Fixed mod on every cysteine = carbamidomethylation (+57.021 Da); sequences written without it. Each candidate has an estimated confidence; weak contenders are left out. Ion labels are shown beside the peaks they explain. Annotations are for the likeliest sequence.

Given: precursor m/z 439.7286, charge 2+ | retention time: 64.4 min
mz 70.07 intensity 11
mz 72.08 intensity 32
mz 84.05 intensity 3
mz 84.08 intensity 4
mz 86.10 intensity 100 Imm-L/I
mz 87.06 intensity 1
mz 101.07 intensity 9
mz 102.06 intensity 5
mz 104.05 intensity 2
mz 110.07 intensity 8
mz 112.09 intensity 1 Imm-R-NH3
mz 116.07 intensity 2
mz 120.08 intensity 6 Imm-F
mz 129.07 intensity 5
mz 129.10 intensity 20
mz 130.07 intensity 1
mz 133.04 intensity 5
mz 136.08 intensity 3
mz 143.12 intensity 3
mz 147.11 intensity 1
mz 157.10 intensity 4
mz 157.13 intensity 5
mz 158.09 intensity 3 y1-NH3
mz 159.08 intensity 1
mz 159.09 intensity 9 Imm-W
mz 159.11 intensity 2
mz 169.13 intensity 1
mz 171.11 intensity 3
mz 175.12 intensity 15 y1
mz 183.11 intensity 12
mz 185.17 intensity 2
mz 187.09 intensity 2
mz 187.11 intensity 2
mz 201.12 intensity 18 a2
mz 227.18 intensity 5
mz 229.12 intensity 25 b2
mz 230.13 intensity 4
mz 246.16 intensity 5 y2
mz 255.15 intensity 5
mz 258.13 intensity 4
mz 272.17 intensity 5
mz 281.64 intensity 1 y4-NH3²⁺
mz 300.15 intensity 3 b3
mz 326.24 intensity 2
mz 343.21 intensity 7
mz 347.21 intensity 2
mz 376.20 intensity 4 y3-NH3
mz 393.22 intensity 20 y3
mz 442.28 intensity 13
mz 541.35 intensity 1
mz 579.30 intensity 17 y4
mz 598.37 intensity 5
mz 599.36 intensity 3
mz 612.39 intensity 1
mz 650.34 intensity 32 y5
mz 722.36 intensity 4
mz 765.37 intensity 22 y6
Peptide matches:
1) LDAWFAR, probability 99%
Modified residues: none
Chemical formula: C42H59N11O10
Share of listed intensity explained: 57%
Bonds covered: 6 of 6
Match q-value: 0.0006
Protein match: Ribonuclease VapC (vapC, A0ABX6EK60)
Precursor neutral mass: 877.443 Da

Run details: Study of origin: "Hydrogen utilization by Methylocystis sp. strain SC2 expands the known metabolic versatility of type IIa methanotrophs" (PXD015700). Derived from Methylocystis hydrogenophila. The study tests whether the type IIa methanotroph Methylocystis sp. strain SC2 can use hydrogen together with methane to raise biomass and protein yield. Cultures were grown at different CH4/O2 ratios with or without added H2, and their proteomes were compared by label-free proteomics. The sample: strain: SC2; material: cells. Enzymatic digestion was performed using trypsin. Recorded on Q Exactive.